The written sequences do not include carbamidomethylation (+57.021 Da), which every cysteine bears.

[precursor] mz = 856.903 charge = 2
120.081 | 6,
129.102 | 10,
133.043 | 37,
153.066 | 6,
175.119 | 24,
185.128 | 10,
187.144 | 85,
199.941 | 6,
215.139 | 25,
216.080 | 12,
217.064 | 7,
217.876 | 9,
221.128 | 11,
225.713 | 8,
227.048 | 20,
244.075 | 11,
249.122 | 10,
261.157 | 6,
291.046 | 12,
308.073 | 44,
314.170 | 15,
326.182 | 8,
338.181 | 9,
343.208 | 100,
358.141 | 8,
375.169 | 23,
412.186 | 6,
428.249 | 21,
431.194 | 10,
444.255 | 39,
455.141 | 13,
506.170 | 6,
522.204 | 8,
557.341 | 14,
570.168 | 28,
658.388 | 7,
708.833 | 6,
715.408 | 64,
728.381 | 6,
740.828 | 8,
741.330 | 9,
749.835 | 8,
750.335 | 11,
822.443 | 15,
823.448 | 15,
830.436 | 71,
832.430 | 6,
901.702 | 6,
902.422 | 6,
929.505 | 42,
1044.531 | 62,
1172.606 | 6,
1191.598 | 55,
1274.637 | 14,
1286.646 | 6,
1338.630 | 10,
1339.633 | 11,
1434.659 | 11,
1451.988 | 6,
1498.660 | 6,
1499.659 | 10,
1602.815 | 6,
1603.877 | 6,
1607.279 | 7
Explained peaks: immonium F 120.081 | immonium C(cam) 133.043 | y1 175.119 | a2 187.144 | b2 215.139 | CM(ox) internal 308.073 | y3-NH3 326.182 | y3 343.208 | b3 375.169 | y4 444.255 | CM(ox)F internal 455.141 | b4 522.204 | y5 557.341 | CM(ox)FD internal 570.168 | y6 658.388 | y7 715.408 | y13-H2O^2 740.828 | y13-H2O^2+i 741.330 | y13^2 749.835 | y13^2+i 750.335 | y8 830.436 | y9 929.505 | y10 1044.531 | y11 1191.598 | y12-CH4SO 1274.637 | y12 1338.630 | y12+i 1339.633 | y13-CH4SO 1434.659 | y13 1498.660 | y13+i 1499.659
Top hit: TICM(ox)FDVDGTLTPAR, probability 0.99
Mods: oxidation on M4
Formula: C72H117N19O25S2
Intensity explained: 73%
Protein match: Phosphomannomutase (A0A0F7SI10)
Observed mass: 1711.791 Da
Order not fixed by the main ion series: T1-I2, P13-A14

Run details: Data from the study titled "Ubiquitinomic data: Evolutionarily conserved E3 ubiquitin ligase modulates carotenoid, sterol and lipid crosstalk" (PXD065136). Source organism: Phaffia rhodozyma. Sample details: strain: CBS 6938; material: cells; time: 12 h culture; extract: K-ε-GG ubiquitin remnant peptide enrichment. The protein sample was treated with trypsin for digestion. Instrument = Q Exactive HF-X; fragmentation = HCD.